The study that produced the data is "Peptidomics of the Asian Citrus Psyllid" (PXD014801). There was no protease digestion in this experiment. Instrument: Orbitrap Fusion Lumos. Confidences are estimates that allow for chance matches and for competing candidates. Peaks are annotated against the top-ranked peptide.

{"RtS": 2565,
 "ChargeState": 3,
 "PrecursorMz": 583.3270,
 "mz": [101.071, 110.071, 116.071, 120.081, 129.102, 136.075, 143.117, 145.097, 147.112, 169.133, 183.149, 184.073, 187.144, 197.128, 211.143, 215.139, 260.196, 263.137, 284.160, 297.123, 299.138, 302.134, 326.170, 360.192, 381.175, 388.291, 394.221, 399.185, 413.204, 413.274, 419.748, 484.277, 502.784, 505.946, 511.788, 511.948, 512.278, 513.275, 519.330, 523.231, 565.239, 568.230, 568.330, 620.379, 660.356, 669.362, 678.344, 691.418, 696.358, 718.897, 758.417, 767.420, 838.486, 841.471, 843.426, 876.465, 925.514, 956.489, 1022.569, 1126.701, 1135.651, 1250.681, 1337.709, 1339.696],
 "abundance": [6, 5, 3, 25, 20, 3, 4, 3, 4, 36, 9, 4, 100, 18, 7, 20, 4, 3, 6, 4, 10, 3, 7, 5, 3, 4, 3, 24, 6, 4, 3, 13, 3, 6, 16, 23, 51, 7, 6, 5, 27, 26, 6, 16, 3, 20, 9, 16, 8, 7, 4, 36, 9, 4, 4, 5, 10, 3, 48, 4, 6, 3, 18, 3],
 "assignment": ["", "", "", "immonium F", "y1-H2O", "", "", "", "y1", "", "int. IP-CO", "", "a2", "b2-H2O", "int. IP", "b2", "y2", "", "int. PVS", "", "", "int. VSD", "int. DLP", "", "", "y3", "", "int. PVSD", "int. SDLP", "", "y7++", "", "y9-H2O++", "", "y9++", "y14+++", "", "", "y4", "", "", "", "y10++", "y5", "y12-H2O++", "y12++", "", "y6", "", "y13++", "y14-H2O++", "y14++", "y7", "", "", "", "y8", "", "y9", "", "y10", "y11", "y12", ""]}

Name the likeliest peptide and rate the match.
TIPVSDLPSFATMKLK [almost certain]